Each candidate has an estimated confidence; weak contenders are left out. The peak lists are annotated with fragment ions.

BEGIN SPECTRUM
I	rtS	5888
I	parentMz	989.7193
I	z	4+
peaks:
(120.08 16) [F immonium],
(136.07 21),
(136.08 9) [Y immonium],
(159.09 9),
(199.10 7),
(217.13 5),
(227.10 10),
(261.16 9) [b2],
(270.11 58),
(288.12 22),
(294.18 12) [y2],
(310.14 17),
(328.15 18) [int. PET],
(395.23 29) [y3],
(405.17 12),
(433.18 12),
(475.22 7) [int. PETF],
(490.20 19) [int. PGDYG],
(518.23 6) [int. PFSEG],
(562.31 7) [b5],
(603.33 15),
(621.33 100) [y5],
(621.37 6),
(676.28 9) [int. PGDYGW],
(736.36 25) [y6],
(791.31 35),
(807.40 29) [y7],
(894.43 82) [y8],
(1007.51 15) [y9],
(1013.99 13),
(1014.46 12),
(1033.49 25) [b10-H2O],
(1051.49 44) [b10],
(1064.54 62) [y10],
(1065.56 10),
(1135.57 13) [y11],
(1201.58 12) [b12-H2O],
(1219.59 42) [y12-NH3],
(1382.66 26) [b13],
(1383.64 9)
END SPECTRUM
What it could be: {"FLGPFSEGDTPAYLTGEFPGDYGWDTAGLSADPETFK": "90%"}
Modifications: none
Elemental formula: C183H251N39O60
Calculated monoisotopic mass: 3954.7788 Da
Matched intensity: 69%
Cleavages seen: 13 of 36
Measured neutral mass: 3954.848 Da
Stretches of unproven order: F1-L2, G3-F5, S6-T10, P11-Y13, L14-T26, P33-E34, F36-K37

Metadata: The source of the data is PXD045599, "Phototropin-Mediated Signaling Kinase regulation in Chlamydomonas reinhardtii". The sample was prepared from Chlamydomonas reinhardtii. Digestion: trypsin. Source instrument: TripleTOF 5600.